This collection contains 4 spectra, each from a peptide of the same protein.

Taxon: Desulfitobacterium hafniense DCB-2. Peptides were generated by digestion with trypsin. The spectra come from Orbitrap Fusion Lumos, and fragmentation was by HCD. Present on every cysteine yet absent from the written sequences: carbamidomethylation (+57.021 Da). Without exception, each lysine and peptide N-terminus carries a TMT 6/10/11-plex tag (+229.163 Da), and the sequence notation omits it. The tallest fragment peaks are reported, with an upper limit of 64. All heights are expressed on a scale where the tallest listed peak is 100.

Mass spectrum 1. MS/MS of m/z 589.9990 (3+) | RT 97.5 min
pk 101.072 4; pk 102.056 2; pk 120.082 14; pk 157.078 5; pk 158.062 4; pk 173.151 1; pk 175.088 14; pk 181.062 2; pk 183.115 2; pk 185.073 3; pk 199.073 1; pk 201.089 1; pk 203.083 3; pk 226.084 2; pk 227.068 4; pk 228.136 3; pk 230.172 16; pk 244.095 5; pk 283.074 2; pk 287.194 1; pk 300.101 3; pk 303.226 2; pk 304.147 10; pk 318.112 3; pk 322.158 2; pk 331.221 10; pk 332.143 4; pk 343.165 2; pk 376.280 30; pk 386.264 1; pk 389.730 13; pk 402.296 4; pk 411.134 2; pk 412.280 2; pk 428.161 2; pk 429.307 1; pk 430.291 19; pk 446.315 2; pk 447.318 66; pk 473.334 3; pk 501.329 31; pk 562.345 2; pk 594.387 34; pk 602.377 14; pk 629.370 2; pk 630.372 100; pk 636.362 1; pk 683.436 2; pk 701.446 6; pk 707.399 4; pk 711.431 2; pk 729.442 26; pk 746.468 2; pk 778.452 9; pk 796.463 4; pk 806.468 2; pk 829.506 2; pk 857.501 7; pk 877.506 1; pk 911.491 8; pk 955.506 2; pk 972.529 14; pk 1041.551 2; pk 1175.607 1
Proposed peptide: TVAEVQDW(ox)FAK
Probability correct: 0.90
Assignments:
pk 101.072 4 = Imm-Q; pk 102.056 2 = Imm-E; pk 120.082 14 = Imm-F; pk 157.078 5 = n/a; pk 158.062 4 = n/a; pk 173.151 1 = n/a; pk 175.088 14 = n/a; pk 181.062 2 = n/a; pk 183.115 2 = n/a; pk 185.073 3 = n/a; pk 199.073 1 = n/a; pk 201.089 1 = int AE; pk 203.083 3 = n/a; pk 226.084 2 = n/a; pk 227.068 4 = n/a; pk 228.136 3 = int VQ; pk 230.172 16 = intact tag; pk 244.095 5 = int QD; pk 283.074 2 = n/a; pk 287.194 1 = n/a; pk 300.101 3 = n/a; pk 303.226 2 = a1; pk 304.147 10 = n/a; pk 318.112 3 = int DW(ox); pk 322.158 2 = n/a; pk 331.221 10 = b1; pk 332.143 4 = n/a; pk 343.165 2 = int VQD; pk 376.280 30 = y1; pk 386.264 1 = n/a; pk 389.730 13 = n/a; pk 402.296 4 = a2; pk 411.134 2 = n/a; pk 412.280 2 = b2-H2O; pk 428.161 2 = n/a; pk 429.307 1 = y2-H2O; pk 430.291 19 = b2; pk 446.315 2 = n/a; pk 447.318 66 = y2; pk 473.334 3 = a3; pk 501.329 31 = b3; pk 562.345 2 = n/a; pk 594.387 34 = y3; pk 602.377 14 = a4; pk 629.370 2 = n/a; pk 630.372 100 = b4; pk 636.362 1 = n/a; pk 683.436 2 = n/a; pk 701.446 6 = a5; pk 707.399 4 = n/a; pk 711.431 2 = b5-H2O; pk 729.442 26 = b5; pk 746.468 2 = n/a; pk 778.452 9 = y4-H2O; pk 796.463 4 = y4; pk 806.468 2 = n/a; pk 829.506 2 = a6; pk 857.501 7 = b6; pk 877.506 1 = n/a; pk 911.491 8 = y5; pk 955.506 2 = b7-NH3; pk 972.529 14 = b7; pk 1041.551 2 = n/a; pk 1175.607 1 = n/a

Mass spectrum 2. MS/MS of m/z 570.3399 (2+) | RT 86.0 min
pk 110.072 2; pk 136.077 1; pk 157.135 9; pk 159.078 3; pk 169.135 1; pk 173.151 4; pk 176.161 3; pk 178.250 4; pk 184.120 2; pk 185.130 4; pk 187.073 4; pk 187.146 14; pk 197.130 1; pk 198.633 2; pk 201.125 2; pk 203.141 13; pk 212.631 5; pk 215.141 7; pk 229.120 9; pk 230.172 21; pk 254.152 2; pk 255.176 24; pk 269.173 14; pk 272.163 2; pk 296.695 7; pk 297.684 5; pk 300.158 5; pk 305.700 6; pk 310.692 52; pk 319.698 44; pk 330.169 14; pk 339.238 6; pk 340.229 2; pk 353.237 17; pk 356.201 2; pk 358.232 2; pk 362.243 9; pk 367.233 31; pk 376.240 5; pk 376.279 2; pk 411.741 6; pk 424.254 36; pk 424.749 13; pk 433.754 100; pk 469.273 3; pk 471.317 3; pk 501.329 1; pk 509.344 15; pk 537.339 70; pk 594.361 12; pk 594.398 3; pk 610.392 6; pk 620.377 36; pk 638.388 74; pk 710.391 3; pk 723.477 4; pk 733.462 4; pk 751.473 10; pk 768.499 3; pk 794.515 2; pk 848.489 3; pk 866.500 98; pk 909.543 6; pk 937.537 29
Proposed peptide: HGLTIDALA
Probability correct: 0.99
Assignments:
pk 110.072 2 = Imm-H; pk 136.077 1 = n/a; pk 157.135 9 = n/a; pk 159.078 3 = int DA-CO; pk 169.135 1 = n/a; pk 173.151 4 = n/a; pk 176.161 3 = n/a; pk 178.250 4 = n/a; pk 184.120 2 = n/a; pk 185.130 4 = y2-H2O; pk 187.073 4 = int DA; pk 187.146 14 = int LT-CO; pk 197.130 1 = int LT-H2O; pk 198.633 2 = n/a; pk 201.125 2 = int ID-CO; pk 203.141 13 = y2; pk 212.631 5 = n/a; pk 215.141 7 = int LT; pk 229.120 9 = int ID; pk 230.172 21 = intact tag; pk 254.152 2 = int GLT-H2O; pk 255.176 24 = n/a; pk 269.173 14 = n/a; pk 272.163 2 = int GLT; pk 296.695 7 = n/a; pk 297.684 5 = n/a; pk 300.158 5 = int IDA; pk 305.700 6 = n/a; pk 310.692 52 = b4-H2O(2+); pk 319.698 44 = b4(2+); pk 330.169 14 = int TID; pk 339.238 6 = a1; pk 340.229 2 = n/a; pk 353.237 17 = n/a; pk 356.201 2 = n/a; pk 358.232 2 = n/a; pk 362.243 9 = n/a; pk 367.233 31 = b1; pk 376.240 5 = b5(2+); pk 376.279 2 = n/a; pk 411.741 6 = n/a; pk 424.254 36 = b2; pk 424.749 13 = b6-H2O(2+); pk 433.754 100 = b6(2+); pk 469.273 3 = b7(2+); pk 471.317 3 = n/a; pk 501.329 1 = n/a; pk 509.344 15 = a3; pk 537.339 70 = b3; pk 594.361 12 = n/a; pk 594.398 3 = n/a; pk 610.392 6 = a4; pk 620.377 36 = b4-H2O; pk 638.388 74 = b4; pk 710.391 3 = n/a; pk 723.477 4 = a5; pk 733.462 4 = b5-H2O; pk 751.473 10 = b5; pk 768.499 3 = n/a; pk 794.515 2 = n/a; pk 848.489 3 = b6-H2O; pk 866.500 98 = b6; pk 909.543 6 = a7; pk 937.537 29 = b7

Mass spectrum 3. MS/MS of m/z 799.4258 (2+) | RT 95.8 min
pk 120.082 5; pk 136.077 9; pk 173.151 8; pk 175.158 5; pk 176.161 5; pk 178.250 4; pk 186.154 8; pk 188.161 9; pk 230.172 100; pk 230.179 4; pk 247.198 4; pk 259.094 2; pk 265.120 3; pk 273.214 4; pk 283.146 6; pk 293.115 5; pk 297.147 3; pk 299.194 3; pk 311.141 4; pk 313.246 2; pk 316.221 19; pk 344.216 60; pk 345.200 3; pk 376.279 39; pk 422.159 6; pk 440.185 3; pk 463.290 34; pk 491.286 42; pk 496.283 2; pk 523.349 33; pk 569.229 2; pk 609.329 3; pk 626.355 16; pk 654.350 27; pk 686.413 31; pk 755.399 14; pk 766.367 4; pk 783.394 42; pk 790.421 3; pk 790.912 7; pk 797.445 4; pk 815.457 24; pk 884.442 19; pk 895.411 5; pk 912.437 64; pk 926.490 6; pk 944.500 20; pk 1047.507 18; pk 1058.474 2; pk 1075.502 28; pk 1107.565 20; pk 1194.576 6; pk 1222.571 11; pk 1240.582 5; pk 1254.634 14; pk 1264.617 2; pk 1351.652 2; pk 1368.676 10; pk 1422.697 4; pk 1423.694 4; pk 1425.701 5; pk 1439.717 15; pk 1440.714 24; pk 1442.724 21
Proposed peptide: NFYEEYFK
Probability correct: 0.99
Assignments:
pk 120.082 5 = Imm-F; pk 136.077 9 = Imm-Y; pk 173.151 8 = n/a; pk 175.158 5 = n/a; pk 176.161 5 = n/a; pk 178.250 4 = n/a; pk 186.154 8 = n/a; pk 188.161 9 = n/a; pk 230.172 100 = intact tag; pk 230.179 4 = n/a; pk 247.198 4 = n/a; pk 259.094 2 = int EE; pk 265.120 3 = int YE-CO; pk 273.214 4 = n/a; pk 283.146 6 = int FY-CO; pk 293.115 5 = int YE; pk 297.147 3 = n/a; pk 299.194 3 = n/a; pk 311.141 4 = int FY; pk 313.246 2 = n/a; pk 316.221 19 = a1; pk 344.216 60 = b1; pk 345.200 3 = n/a; pk 376.279 39 = y1; pk 422.159 6 = int YEE; pk 440.185 3 = int FYE; pk 463.290 34 = a2; pk 491.286 42 = b2; pk 496.283 2 = n/a; pk 523.349 33 = y2; pk 569.229 2 = int FYEE; pk 609.329 3 = n/a; pk 626.355 16 = a3; pk 654.350 27 = b3; pk 686.413 31 = y3; pk 755.399 14 = a4; pk 766.367 4 = b4-NH3; pk 783.394 42 = b4; pk 790.421 3 = parent-H2O(2+); pk 790.912 7 = parent-NH3(2+); pk 797.445 4 = y4-H2O; pk 815.457 24 = y4; pk 884.442 19 = a5; pk 895.411 5 = b5-NH3; pk 912.437 64 = b5; pk 926.490 6 = y5-H2O; pk 944.500 20 = y5; pk 1047.507 18 = a6; pk 1058.474 2 = b6-NH3; pk 1075.502 28 = b6; pk 1107.565 20 = y6; pk 1194.576 6 = a7; pk 1222.571 11 = b7; pk 1240.582 5 = n/a; pk 1254.634 14 = y7; pk 1264.617 2 = n/a; pk 1351.652 2 = n/a; pk 1368.676 10 = n/a; pk 1422.697 4 = n/a; pk 1423.694 4 = n/a; pk 1425.701 5 = n/a; pk 1439.717 15 = n/a; pk 1440.714 24 = n/a; pk 1442.724 21 = n/a

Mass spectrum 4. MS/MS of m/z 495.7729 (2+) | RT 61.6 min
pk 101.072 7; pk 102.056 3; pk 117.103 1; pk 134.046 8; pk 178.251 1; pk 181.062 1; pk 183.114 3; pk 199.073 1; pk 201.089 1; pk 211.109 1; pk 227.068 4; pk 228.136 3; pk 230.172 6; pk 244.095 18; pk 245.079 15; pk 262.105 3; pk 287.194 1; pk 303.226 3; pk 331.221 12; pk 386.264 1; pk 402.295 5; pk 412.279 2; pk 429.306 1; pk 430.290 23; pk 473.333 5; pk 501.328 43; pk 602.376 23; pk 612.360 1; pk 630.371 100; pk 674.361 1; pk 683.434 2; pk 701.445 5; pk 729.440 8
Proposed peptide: TVAEVQD
Probability correct: 0.99
Assignments:
pk 101.072 7 = Imm-Q; pk 102.056 3 = Imm-E; pk 117.103 1 = n/a; pk 134.046 8 = y1; pk 178.251 1 = n/a; pk 181.062 1 = n/a; pk 183.114 3 = n/a; pk 199.073 1 = n/a; pk 201.089 1 = int AE; pk 211.109 1 = n/a; pk 227.068 4 = n/a; pk 228.136 3 = int VQ; pk 230.172 6 = intact tag; pk 244.095 18 = y2-H2O; pk 245.079 15 = y2-NH3; pk 262.105 3 = y2; pk 287.194 1 = n/a; pk 303.226 3 = a1; pk 331.221 12 = b1; pk 386.264 1 = n/a; pk 402.295 5 = a2; pk 412.279 2 = b2-H2O; pk 429.306 1 = n/a; pk 430.290 23 = b2; pk 473.333 5 = a3; pk 501.328 43 = b3; pk 602.376 23 = a4; pk 612.360 1 = b4-H2O; pk 630.371 100 = b4; pk 674.361 1 = n/a; pk 683.434 2 = n/a; pk 701.445 5 = a5; pk 729.440 8 = b5

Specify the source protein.
Peptidoglycan-binding LysM (Dhaf_2242, B8FSR2).

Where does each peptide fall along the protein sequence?
HGLTIDALA (85-93), NFYEEYFK (245-252), TVAEVQD (255-261), TVAEVQDWFAK (255-265).

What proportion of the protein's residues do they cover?
8% of the protein: 28 of 334 residues.